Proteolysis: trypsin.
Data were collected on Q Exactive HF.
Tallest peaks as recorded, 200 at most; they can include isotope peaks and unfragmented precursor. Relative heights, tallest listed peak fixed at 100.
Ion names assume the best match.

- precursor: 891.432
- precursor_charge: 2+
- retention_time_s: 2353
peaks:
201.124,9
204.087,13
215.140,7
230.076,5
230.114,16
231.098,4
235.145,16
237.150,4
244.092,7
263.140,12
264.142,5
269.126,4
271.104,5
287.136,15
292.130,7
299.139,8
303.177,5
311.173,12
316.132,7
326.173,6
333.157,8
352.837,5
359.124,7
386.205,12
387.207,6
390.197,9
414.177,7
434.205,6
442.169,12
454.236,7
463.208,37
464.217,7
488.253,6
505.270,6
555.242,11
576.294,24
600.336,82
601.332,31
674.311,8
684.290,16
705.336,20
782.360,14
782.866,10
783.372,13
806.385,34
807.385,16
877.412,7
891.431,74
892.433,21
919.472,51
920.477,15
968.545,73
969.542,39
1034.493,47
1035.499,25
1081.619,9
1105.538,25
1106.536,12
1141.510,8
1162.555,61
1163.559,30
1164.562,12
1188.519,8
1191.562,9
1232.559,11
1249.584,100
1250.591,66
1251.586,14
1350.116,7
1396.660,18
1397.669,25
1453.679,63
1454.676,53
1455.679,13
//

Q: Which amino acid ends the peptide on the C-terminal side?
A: Residue: arginine (R).

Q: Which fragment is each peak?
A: [(303.177, "y2"), (463.208, "y3"), (576.294, "y4"), (705.336, "y5"), (806.385, "y6"), (919.472, "y7"), (1034.493, "y8"), (1105.538, "y9"), (1162.555, "y10"), (1249.584, "y11"), (1396.660, "y12"), (1453.679, "y13"), (201.124, "b2"), (386.205, "b4"), (1232.559, "y11-NH3"), (782.360, "y14-H2O 2+"), (311.173, "b3-H2O"), (891.431, "p 2+"), (215.140, "internal-LT"), (230.114, "internal-TQ"), (231.098, "internal-TE"), (244.092, "internal-GAD"), (269.126, "internal-TQG-H2O"), (287.136, "internal-TQG"), (292.130, "internal-GFS"), (333.157, "internal-QGF"), (434.205, "internal-TQGF"), (387.207, "b4 13C"), (782.866, "y14-H2O 2+ 13C"), (783.372, "y14-H2O 2+ 13C2"), (807.385, "y6 13C"), (920.477, "y7 13C"), (1035.499, "y8 13C"), (1106.536, "y9 13C"), (1163.559, "y10 13C"), (1164.562, "y10 13C2"), (1250.591, "y11 13C"), (1251.586, "y11 13C2"), (1397.669, "y12 13C"), (1454.676, "y13 13C"), (1455.679, "y13 13C2")]

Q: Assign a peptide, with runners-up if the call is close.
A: VTQGFSGADLTEIC[+57.0215]QR
Confidence: very strong

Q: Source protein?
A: vesicle-fusing ATPase (LOC113521577, A0A6J1X7Q9), residues 676 to 691.

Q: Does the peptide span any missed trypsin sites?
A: No missed sites.

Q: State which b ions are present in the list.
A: b2 and b4.